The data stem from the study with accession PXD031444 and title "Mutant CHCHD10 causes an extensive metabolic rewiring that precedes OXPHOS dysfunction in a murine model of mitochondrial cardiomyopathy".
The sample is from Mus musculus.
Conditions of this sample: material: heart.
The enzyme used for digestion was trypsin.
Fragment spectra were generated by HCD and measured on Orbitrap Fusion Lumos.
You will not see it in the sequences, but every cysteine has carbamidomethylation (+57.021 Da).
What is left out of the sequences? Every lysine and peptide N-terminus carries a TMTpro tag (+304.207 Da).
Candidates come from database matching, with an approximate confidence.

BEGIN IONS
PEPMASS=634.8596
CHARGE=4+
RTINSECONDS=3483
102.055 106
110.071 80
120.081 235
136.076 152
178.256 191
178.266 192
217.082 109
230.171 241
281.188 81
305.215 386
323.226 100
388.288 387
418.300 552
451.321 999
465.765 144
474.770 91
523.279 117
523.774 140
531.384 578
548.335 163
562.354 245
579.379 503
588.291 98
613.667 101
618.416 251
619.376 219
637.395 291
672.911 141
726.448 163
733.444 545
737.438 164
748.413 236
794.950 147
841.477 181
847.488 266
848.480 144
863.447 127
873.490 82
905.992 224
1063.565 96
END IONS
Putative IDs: {"LLSDNTDEAKDFQK": "almost certain, 99%"}
Theoretical neutral mass: 2535.4002 Da
Precursor mass error: +3.6 ppm
Share of listed intensity explained: 72%
Backbone bonds with an ion: 13 of 13
Protein match: Tetraspanin-8 (Tspan8, Q8R3G9)
Location: 127-140
Species: Mus musculus
Observed mass: 2535.409 Da
Order not shown by the fragments: none
Explained peaks: 102.06 = imm E | 120.08 = imm F | 217.08 = int. TD | 305.22 = cleaved tag | 418.30 = b1+ | 451.32 = y1+ | 531.38 = b2+ | 548.34 = int. KD | 562.35 = y2-NH3+ | 579.38 = y2+ | 618.42 = b3+ | 619.38 = int. AKD | 637.40 = y5++ | 672.91 = y6++ | 726.45 = y3+ | 733.44 = b4+ | 737.44 = y7++ | 794.95 = y8++ | 841.48 = y4+ | 847.49 = b5+ | 848.48 = b10++ | 905.99 = b11++ | 1063.57 = b7+